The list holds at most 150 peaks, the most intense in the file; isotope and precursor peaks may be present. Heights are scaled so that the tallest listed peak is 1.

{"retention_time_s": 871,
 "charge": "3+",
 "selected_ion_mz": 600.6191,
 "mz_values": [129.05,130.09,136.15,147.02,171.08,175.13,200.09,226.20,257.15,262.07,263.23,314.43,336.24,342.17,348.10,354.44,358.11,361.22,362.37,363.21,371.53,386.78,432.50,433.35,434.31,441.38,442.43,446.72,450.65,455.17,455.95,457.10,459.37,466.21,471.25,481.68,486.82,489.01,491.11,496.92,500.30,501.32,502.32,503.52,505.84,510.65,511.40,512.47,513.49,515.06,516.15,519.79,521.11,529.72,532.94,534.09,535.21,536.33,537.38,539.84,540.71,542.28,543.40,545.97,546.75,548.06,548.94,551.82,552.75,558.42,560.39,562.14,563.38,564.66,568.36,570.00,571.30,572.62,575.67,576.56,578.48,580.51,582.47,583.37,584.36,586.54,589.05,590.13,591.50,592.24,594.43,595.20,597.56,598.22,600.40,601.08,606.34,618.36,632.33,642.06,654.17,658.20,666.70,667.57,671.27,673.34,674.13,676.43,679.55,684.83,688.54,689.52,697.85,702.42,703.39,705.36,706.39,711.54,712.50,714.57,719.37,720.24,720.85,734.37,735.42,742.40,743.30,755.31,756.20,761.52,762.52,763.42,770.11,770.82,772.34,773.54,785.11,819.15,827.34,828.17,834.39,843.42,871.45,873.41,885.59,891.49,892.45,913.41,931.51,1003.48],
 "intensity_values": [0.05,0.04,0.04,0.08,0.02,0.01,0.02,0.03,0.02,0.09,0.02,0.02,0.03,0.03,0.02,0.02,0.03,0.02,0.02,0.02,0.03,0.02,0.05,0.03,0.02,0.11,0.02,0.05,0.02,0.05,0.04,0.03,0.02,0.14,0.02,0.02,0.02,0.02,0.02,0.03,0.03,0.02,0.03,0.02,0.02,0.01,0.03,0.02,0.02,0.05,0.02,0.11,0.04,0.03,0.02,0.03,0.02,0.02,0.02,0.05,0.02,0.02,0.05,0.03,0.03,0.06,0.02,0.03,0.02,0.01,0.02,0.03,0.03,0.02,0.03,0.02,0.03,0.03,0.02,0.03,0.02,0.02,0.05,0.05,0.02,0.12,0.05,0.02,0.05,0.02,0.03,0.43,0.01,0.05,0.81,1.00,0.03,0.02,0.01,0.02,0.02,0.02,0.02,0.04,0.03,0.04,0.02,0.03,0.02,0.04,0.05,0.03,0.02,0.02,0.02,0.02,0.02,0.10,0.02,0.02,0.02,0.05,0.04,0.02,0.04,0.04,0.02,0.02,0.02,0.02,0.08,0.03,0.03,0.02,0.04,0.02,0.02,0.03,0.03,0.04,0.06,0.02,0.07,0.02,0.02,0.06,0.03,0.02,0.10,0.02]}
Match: (+43.01)-RYHQSGHEGVSSAVDK [0.55]
What each peak is: y1 at 147.02, y2 at 262.07, y3 at 361.22, y4 at 432.50, y6 at 606.34, y7 at 705.36, y8 at 762.52, y9 at 891.49, y10^2 at 515.06, y11^2 at 543.40, b1 at 200.09, b2 at 363.21, b3 at 500.30, b6 at 772.34, b7^2 at 455.17, b8^2 at 519.79, b10^2 at 598.22, b12^2 at 684.83, b13^2 at 720.24, y1-18 at 129.05, b10-18^2 at 589.05, b13-18^2 at 711.54, imm. Y at 136.15, y8 M+1 at 763.42

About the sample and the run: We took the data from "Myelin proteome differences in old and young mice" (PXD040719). Organism: Mus musculus. Recorded for this sample: strain: C57BL/6J; material: sciatic nerve myelin fraction (pooled nerves); extract: myelin isolated by sucrose gradient ultracentrifugation. The sample was digested using trypsin. Fragmentation by HCD; spectra measured on Orbitrap Fusion Lumos. Low-resolution MS/MS; allow 0.5 m/z on fragment masses.